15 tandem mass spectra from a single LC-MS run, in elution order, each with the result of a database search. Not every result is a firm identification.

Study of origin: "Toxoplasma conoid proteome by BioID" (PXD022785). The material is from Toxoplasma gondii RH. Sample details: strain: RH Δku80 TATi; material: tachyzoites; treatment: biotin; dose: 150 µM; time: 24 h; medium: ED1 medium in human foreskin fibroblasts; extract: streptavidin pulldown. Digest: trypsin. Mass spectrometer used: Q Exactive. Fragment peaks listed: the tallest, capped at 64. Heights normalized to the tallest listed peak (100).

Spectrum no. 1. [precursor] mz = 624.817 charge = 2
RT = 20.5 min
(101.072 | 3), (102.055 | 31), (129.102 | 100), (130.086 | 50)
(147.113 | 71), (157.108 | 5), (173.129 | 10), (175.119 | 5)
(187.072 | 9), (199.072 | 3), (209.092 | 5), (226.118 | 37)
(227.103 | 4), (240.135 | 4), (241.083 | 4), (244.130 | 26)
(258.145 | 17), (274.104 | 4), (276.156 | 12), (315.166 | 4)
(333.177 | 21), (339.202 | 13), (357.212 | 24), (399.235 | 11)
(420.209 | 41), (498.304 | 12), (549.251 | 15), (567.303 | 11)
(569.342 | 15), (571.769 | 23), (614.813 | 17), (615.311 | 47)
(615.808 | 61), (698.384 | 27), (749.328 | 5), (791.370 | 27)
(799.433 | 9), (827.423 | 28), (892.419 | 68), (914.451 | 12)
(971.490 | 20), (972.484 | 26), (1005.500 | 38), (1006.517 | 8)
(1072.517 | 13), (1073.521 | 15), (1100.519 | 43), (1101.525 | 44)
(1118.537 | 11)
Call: RLEVAEESGEK at M+2
Conf.: 0.90
Modified residues: none; Bonds covered: 8 of 10; Organism: Toxoplasma gondii
Peak identities:
147.113,y1 +K
276.156,y2 +E
333.177,y3 +G
420.209,y4 +S
549.251,y5 +E
749.328,y7 +AE
399.235,b3 +RLE
498.304,b4 +V
569.342,b5 +A
698.384,b6 +E
827.423,b7 +E
914.451,b8 +S
971.490,b9 +G
1100.519,b10 +E
129.102,y1-H2O
130.086,y1-NH3
258.145,y2-H2O
315.166,y3-H2O
1072.517,y10-H2O
799.433,a7
614.813,p-H2O++
615.311,p-NH3++
187.072,int. GE
274.104,int. ESG
102.055,Imm-E
615.808,p-NH3++ M+1
1073.521,y10-H2O M+1
1101.525,b10 M+1

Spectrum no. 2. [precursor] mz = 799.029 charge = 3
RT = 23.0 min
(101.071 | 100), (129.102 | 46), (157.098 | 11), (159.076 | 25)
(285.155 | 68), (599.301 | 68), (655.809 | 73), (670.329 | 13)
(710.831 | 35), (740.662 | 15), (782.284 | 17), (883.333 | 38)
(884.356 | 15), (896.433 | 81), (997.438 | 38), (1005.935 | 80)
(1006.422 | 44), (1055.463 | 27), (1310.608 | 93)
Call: GVQVGSVQKQEGNAETEC[Carbamidomethyl]TGC[Carbamidomethyl]R at M+1
Conf.: 0.90
Modified residues: carbamidomethylation on C18 and carbamidomethylation on C21; Bonds covered: 6 of 21; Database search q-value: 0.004; Organism: Toxoplasma gondii
Peak identities:
782.284,y6
883.333,y7 +T
884.356,y15++
1005.935,y18++ +GSV
1055.463,y19++ +V
157.098,b2 +GV
285.155,b3 +Q
997.438,y18-NH3++
129.102,a2
101.071,Imm-Q

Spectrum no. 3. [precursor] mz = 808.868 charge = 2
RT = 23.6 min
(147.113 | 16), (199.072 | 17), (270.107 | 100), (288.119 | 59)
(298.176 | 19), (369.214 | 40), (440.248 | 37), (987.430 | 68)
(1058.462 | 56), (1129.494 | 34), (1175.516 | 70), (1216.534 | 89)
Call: DTAISAAGN[Deamidated]NSC[Carbamidomethyl]HGIK
Conf.: 0.50
Close rivals: DTAISAAGNN[Deamidated]SC[Carbamidomethyl]HGIK - 0.30
Too few site-determining ions to place the modification firmly.
Organism: Toxoplasma gondii
Peak identities for the leading candidate:
147.113,y1 +K
987.430,y9
1058.462,y10 +A
1129.494,y11 +A
1216.534,y12 +S
288.119,b3 +DTA
199.072,b2-H2O
270.107,b3-H2O

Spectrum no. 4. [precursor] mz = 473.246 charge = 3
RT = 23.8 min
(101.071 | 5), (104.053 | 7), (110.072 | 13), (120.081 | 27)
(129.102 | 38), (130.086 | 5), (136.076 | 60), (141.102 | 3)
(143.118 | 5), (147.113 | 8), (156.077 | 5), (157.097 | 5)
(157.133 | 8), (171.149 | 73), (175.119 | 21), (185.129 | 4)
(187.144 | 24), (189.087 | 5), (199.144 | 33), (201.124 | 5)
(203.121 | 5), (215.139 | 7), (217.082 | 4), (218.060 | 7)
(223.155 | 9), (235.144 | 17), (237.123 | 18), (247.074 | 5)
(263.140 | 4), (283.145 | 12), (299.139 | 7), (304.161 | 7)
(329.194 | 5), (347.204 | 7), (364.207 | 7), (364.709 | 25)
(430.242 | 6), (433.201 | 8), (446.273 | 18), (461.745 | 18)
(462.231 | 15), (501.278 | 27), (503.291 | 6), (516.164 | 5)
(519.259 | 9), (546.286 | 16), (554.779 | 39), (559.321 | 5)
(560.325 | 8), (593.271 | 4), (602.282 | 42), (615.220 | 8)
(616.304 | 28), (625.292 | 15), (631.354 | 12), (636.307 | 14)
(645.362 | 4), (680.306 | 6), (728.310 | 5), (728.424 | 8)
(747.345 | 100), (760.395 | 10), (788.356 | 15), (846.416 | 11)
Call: KLDEQTGVIEER at M+1
Conf.: 0.40
Close rivals: KLDEQ[Deamidated]TGVIEER - 0.25
Either deamidation, or the instrument picked a heavier isotope.
Peak identities for the leading candidate:
175.119,y1 +R
304.161,y2 +E
433.201,y3 +E
546.286,y4 +I
645.362,y5 +V
636.307,y11-NH3++
101.071,Imm-Q

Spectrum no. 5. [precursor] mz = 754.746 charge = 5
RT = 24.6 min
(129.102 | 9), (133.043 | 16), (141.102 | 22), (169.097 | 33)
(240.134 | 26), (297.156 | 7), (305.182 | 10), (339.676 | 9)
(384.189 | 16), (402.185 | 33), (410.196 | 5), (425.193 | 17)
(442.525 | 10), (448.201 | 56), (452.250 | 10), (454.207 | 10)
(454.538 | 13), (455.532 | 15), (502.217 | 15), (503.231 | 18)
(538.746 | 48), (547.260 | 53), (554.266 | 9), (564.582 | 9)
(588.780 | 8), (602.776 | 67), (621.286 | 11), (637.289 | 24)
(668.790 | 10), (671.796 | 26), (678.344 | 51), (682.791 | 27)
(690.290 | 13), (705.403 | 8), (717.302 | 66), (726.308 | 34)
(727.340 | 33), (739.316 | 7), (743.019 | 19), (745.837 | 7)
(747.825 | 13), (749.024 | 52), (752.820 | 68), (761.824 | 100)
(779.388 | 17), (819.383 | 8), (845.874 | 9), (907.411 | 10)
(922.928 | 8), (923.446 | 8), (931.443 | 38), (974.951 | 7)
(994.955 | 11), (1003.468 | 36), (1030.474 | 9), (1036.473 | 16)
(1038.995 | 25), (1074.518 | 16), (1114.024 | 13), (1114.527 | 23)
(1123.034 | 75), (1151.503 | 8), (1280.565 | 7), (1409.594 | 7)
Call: GRPAGDGAHADAQC[Carbamidomethyl]SAPAAGSPVQKEEDEQTPEFSAK at M+3
Conf.: 0.99
Modified residues: carbamidomethylation on C14; Bonds covered: 19 of 36
Peak identities:
305.182,y3 +SAK
452.250,y4 +F
678.344,y6 +PE
339.676,y6++
779.388,y7 +T
1280.565,y11
1409.594,y12 +E
931.443,y16++
974.951,y17++ +S
1003.468,y18++ +G
1038.995,y19++ +A
1074.518,y20++ +A
1123.034,y21++ +P
749.024,y21+++
554.266,b6
819.383,b9 +GAH
410.196,b9++
503.231,b11++ +AD
538.746,b12++ +A
602.776,b13++ +Q
402.185,b13+++
682.791,b14++ +C[Carbamidomethyl]
455.532,b14+++
726.308,b15++ +S
761.824,b16++ +A
845.874,b18++ +PA
129.102,y1-H2O
922.928,y16-NH3++
994.955,y18-NH3++
1114.024,y21-H2O++
1114.527,y21-NH3++
717.302,b15-H2O++
752.820,b16-H2O++
141.102,int. PA-CO
169.097,int. PA
240.134,int. APA
297.156,int. PAAG
384.189,int. PAAGS
502.217,int. KEED
133.043,Imm-C(cam)

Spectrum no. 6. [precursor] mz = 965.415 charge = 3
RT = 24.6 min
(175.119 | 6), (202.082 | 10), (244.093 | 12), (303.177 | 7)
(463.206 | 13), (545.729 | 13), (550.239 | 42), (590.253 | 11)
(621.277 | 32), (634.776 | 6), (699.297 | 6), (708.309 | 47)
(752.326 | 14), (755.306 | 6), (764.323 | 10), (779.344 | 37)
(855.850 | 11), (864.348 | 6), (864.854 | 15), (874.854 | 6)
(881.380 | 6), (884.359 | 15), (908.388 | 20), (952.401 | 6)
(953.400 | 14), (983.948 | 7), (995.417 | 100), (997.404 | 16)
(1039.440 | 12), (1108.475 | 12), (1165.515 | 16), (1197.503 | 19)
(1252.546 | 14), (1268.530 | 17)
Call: NEGASHGVEASSAAEENSGISEASASC[Carbamidomethyl]QR at M+2
Conf.: 0.95
Modified residues: carbamidomethylation on C27; Bonds covered: 19 of 28; Organism: Toxoplasma gondii
Peak identities:
175.119,y1 +R
303.177,y2 +Q
463.206,y3 +C[Carbamidomethyl]
550.239,y4 +S
621.277,y5 +A
708.309,y6 +S
779.344,y7 +A
908.388,y8 +E
995.417,y9 +S
1165.515,y11 +GI
1252.546,y12 +S
244.093,b2 +NE
752.326,b8
881.380,b9 +E
952.401,b10 +A
1039.440,b11 +S
1197.503,b13 +SA
1268.530,b14 +A
634.776,b14++
699.297,b15++ +E
864.348,b18++ +ENS
1108.475,b12-H2O
590.253,b13-H2O++
755.306,b16-NH3++
855.850,b18-NH3++
884.359,b19-NH3++
202.082,int. NS
864.854,b18++ M+1
953.400,b10 M+1

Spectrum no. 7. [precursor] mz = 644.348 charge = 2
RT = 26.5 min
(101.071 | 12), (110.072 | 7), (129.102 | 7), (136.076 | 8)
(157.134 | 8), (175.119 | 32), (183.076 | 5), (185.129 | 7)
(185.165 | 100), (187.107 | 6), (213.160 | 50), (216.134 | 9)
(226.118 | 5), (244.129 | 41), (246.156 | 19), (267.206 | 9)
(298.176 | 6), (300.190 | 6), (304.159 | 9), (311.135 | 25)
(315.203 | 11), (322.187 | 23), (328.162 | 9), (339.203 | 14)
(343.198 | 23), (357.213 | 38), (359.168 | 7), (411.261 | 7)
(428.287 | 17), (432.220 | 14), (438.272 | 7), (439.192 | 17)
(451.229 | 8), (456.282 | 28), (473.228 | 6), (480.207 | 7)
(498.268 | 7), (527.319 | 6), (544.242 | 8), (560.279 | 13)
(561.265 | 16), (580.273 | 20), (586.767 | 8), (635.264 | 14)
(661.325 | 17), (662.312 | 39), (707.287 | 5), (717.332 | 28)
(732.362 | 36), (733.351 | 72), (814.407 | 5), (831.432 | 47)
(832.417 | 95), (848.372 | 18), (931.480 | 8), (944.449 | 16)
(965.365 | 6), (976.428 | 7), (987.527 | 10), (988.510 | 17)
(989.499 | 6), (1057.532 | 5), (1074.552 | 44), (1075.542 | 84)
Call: LVSGVVATQ[Deamidated]GEAR
Conf.: 0.95
Modified residues: deamidation on Q9; Bonds covered: 10 of 12; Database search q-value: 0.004; Organism: Toxoplasma gondii
Peak identities:
175.119,y1 +R
246.156,y2 +A
432.220,y4 +GE
561.265,y5 +Q[Deamidated]
662.312,y6 +T
733.351,y7 +A
832.417,y8 +V
931.480,y9 +V
988.510,y10 +G
1075.542,y11 +S
213.160,b2 +LV
300.190,b3 +S
357.213,b4 +G
456.282,b5 +V
544.242,y5-NH3
814.407,y8-H2O
1057.532,y11-H2O
339.203,b4-H2O
438.272,b5-H2O
185.165,a2
428.287,a5
187.107,int. VS
226.118,int. VSG-H2O
244.129,int. VSG
343.198,int. VSGV

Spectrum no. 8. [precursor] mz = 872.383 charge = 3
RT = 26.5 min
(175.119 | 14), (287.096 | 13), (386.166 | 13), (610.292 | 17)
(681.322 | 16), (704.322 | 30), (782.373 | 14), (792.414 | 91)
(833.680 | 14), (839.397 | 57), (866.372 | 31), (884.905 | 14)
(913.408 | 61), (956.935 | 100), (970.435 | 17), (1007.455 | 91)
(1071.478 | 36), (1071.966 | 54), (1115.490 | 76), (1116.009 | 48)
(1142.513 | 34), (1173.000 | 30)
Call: VGNN[Deamidated]SETSGPYTHQATMGTAAYGSGR
Conf.: 0.70
Close rivals: VGN[Deamidated]NSETSGPYTHQATMGTAAYGSGR - 0.15
Organism: Toxoplasma gondii
Peak identities for the leading candidate:
175.119,y1 +R
610.292,y6
681.322,y7 +A
782.373,y8 +T
839.397,y9 +G
970.435,y10 +M
1071.478,y11 +T
1142.513,y12 +A
704.322,y14++ +HQ
884.905,y17++ +PYT
913.408,y18++ +G
956.935,y19++ +S
1007.455,y20++ +T
1071.966,y21++ +E
1115.490,y22++ +S
1173.000,y23++ +N[Deamidated]
386.166,b4
866.372,p-H2O+++
287.096,int. GNN[Deamidated]

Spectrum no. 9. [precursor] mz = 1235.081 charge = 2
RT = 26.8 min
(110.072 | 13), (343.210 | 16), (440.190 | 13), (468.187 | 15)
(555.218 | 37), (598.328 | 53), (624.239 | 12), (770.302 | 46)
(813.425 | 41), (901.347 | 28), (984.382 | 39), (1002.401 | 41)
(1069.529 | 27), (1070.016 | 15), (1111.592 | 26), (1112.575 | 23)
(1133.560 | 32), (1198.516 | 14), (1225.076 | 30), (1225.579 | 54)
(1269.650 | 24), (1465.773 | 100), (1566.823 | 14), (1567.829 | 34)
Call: SDQHSSGAMTPVSAGAAVGSAPASPAR at M+2
Conf.: 0.90
Modified residues: none; Bonds covered: 10 of 26; Organism: Toxoplasma gondii
Peak identities:
343.210,y3 +PAR
598.328,y6 +PAS
813.425,y9 +GSA
1111.592,y13
1269.650,y15 +SA
1465.773,y17 +PV
1566.823,y18 +T
468.187,b4
555.218,b5 +S
770.302,b8 +SGA
901.347,b9 +M
1002.401,b10 +T
1198.516,b12 +PV
624.239,b6-H2O
984.382,b10-H2O
440.190,a4
1225.076,p-H2O++
1225.579,p-NH3++
110.072,Imm-H
1567.829,y18 M+1

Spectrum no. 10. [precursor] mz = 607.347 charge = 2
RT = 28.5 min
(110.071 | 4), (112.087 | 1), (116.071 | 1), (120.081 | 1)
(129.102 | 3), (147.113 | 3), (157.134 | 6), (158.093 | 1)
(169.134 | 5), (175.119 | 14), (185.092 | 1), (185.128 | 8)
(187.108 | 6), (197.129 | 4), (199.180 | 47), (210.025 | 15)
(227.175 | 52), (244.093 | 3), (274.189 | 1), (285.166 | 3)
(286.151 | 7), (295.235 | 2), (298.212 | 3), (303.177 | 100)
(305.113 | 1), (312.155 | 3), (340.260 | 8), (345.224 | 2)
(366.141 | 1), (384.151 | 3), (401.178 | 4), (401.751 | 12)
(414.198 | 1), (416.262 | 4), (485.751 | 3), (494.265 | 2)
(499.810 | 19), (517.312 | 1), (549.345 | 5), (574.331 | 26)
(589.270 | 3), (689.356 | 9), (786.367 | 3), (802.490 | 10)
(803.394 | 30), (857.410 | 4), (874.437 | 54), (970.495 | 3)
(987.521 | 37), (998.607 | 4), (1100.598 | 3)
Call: ILIANN[Deamidated]GTAAVR
Conf.: 0.99
Modified residues: deamidation on N6; Bonds covered: 11 of 11; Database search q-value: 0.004; Organism: Toxoplasma gondii
Peak identities:
175.119,y1 +R
274.189,y2 +V
345.224,y3 +A
416.262,y4 +A
517.312,y5 +T
574.331,y6 +G
689.356,y7 +N[Deamidated]
803.394,y8 +N
874.437,y9 +A
987.521,y10 +I
494.265,y10++
1100.598,y11 +L
227.175,b2 +IL
340.260,b3 +I
158.093,y1-NH3
786.367,y8-NH3
857.410,y9-NH3
970.495,y10-NH3
485.751,y10-NH3++
199.180,a2
157.134,int. IA-CO
185.128,int. IA
298.212,int. LIA
414.198,int. IANN[Deamidated]
112.087,Imm-R-NH3

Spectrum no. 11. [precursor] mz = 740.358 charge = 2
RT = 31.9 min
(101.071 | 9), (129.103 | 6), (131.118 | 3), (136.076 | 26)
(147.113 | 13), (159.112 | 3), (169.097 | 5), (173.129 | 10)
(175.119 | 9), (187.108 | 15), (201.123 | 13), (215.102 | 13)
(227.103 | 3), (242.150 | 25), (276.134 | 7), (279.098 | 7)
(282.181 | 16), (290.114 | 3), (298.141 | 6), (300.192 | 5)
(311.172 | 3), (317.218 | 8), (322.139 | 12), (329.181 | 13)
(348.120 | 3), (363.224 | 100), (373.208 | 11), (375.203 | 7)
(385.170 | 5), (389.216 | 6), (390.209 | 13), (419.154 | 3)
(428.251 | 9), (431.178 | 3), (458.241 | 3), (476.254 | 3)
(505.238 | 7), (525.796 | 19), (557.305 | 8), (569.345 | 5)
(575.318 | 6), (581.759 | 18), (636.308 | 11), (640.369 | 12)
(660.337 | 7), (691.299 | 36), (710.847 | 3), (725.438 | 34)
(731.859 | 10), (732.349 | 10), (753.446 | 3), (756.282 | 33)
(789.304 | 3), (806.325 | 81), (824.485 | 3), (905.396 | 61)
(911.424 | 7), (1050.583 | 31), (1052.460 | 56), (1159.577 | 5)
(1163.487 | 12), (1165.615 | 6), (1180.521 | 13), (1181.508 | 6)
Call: VSIQFVN[Deamidated]GEDQSR
Conf.: 0.99
Modified residues: deamidation on N7; Bonds covered: 9 of 12; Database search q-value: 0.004; Organism: Toxoplasma gondii
Peak identities:
175.119,y1 +R
390.209,y3 +QS
505.238,y4 +D
691.299,y6 +GE
806.325,y7 +N[Deamidated]
905.396,y8 +V
1052.460,y9 +F
1180.521,y10 +Q
187.108,b2 +VS
300.192,b3 +I
428.251,b4 +Q
575.318,b5 +F
789.304,y7-NH3
1163.487,y10-NH3
581.759,y10-H2O++
169.097,b2-H2O
282.181,b3-H2O
557.305,b5-H2O
159.112,a2
173.129,int. SI-CO
201.123,int. SI
215.102,int. VN[Deamidated]
242.150,int. IQ
276.134,int. QF
311.172,int. SIQ-H2O
329.181,int. SIQ
375.203,int. QFV
389.216,int. IQF
476.254,int. SIQF
101.071,Imm-Q

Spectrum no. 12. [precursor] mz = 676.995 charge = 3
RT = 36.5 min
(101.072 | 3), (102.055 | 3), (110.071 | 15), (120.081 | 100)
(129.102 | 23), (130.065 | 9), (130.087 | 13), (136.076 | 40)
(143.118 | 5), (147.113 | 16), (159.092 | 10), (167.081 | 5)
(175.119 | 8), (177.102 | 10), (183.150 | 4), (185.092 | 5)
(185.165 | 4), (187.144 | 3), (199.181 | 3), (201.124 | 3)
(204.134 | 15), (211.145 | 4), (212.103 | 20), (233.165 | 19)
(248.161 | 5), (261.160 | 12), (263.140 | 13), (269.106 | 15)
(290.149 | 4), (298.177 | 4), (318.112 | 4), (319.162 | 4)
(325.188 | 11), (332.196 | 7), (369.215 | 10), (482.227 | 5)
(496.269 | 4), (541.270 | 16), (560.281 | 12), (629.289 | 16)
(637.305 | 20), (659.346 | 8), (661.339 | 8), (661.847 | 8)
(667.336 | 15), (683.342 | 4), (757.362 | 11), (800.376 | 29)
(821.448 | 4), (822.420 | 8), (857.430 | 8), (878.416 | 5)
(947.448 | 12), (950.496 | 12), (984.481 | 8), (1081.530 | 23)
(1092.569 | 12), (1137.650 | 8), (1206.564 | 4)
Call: MHPSIAYFPNLQFYDGK at M+1
Conf.: 0.99
Modified residues: none; Bonds covered: 11 of 16; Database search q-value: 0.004
Peak identities:
147.113,y1 +K
204.134,y2 +G
319.162,y3 +D
482.227,y4 +Y
629.289,y5 +F
757.362,y6 +Q
984.481,y8 +NL
1081.530,y9 +P
541.270,y9++
269.106,b2 +MH
637.305,b6
800.376,b7 +Y
947.448,b8 +F
129.102,y1-H2O
130.087,y1-NH3
167.081,int. PS-H2O
185.092,int. PS
201.124,int. SI
212.103,int. PN
298.177,int. PSI
325.188,int. PNL
369.215,int. PSIA
101.072,Imm-Q
110.071,Imm-H
120.081,Imm-F
136.076,Imm-Y

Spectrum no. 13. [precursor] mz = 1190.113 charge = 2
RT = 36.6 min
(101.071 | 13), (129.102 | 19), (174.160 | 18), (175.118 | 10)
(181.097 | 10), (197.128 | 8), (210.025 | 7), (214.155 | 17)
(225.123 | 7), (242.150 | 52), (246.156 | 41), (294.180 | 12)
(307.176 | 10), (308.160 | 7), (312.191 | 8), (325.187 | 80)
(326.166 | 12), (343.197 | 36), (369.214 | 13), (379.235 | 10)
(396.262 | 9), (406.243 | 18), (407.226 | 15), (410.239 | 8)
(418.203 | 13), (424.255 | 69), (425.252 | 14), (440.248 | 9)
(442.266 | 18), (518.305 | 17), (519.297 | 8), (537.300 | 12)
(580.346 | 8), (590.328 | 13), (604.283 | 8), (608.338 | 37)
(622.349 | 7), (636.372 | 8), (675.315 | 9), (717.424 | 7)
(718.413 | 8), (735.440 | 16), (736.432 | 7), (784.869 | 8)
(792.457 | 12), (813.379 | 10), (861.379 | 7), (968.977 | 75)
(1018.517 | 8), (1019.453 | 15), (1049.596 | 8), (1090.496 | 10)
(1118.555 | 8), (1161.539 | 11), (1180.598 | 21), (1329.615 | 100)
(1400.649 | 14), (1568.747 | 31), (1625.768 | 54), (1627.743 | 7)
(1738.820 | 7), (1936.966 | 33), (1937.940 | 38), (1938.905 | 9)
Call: QLTVPTLGPAAPAAAGTGEAWGDAR at M+1
Conf.: 0.99
Modified residues: none; Bonds covered: 17 of 24; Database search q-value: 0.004; Organism: Toxoplasma gondii
Peak identities:
175.118,y1 +R
246.156,y2 +A
418.203,y4 +GD
604.283,y5 +W
675.315,y6 +A
861.379,y8 +GE
1019.453,y10 +GT
1090.496,y11 +A
1161.539,y12 +A
1329.615,y14 +PA
1400.649,y15 +A
1568.747,y17 +PA
784.869,y17++
1625.768,y18 +G
813.379,y18++
1738.820,y19 +L
1936.966,y21 +PT
968.977,y21++
1018.517,y22++ +V
242.150,b2 +QL
343.197,b3 +T
442.266,b4 +V
1049.596,b11
225.123,b2-NH3
325.187,b3-H2O
326.166,b3-NH3
424.255,b4-H2O
622.349,b6-H2O
735.440,b7-H2O
736.432,b7-NH3
792.457,b8-H2O
101.071,a1
214.155,a2
1180.598,p-H2O++
197.128,int. VP
294.180,int. PTL-H2O
312.191,int. PTL
369.214,int. PTLG
537.300,int. PTLGPA

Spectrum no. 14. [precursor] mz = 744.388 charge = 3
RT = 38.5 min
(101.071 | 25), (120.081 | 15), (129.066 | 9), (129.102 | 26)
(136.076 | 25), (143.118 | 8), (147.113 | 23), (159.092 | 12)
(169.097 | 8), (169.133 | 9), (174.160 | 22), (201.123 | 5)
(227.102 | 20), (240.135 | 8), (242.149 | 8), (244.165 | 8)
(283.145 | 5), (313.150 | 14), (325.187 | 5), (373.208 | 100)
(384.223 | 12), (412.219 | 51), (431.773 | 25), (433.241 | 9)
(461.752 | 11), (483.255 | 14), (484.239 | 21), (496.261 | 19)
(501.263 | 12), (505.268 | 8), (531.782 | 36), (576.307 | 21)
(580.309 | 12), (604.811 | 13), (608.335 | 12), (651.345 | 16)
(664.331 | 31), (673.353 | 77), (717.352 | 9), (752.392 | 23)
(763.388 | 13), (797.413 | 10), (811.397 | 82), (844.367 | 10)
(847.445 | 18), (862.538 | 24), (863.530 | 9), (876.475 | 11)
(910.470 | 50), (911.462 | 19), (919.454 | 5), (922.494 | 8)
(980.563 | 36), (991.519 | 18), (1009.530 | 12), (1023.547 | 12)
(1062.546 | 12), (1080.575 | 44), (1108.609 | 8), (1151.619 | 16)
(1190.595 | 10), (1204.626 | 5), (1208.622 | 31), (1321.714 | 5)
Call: SPQVPVSGLGSAAGLVFYQPEK
Conf.: 0.85
Modified residues: none; Bonds covered: 15 of 21; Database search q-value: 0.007; Organism: Toxoplasma gondii
Peak identities:
147.113,y1 +K
373.208,y3 +PE
501.263,y4 +Q
664.331,y5 +Y
811.397,y6 +F
910.470,y7 +V
1023.547,y8 +L
576.307,y10++ +AG
313.150,b3 +SPQ
412.219,b4 +V
608.335,b6 +PV
752.392,b8 +SG
922.494,b10 +LG
1009.530,b11 +S
1080.575,b12 +A
1151.619,b13 +A
1208.622,b14 +G
1321.714,b15 +L
129.102,y1-H2O
483.255,y4-H2O
484.239,y4-NH3
531.782,y9-H2O++
1204.626,y11-H2O
991.519,b11-H2O
1062.546,b12-H2O
384.223,a4
129.066,int. AG
227.102,int. PE
242.149,int. AGL
325.187,int. PQV
101.071,Imm-Q
120.081,Imm-F
136.076,Imm-Y

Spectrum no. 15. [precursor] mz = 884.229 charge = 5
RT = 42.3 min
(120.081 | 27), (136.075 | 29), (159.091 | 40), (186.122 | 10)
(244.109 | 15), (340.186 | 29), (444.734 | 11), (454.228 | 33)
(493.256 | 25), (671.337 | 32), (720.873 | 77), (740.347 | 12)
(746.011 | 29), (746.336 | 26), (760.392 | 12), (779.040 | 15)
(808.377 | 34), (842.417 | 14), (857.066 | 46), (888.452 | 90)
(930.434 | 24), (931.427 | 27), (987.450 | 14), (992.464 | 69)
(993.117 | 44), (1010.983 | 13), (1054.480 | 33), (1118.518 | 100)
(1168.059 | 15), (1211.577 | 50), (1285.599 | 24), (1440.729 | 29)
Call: VDRLEFQPLENVWGYFSVGASGGVHEYADSQFGHIFATGK at M+2
Conf.: 0.90
Modified residues: none; Bonds covered: 13 of 39
Peak identities:
1010.983,y19++
1054.480,y20++ +S
1118.518,y22++ +GA
746.011,y22+++
1168.059,y23++ +V
779.040,y23+++
1211.577,y24++ +S
857.066,y25+++ +F
930.434,y27+++ +GY
992.464,y28+++ +W
760.392,b6
888.452,b7 +Q
444.734,b7++
493.256,b8++ +P
671.337,b11++ +LEN
1440.729,b12 +V
720.873,b12++
842.417,b14++ +WG
186.122,y2-H2O
340.186,int. PLE
454.228,int. PLEN
120.081,Imm-F
136.075,Imm-Y
159.091,Imm-W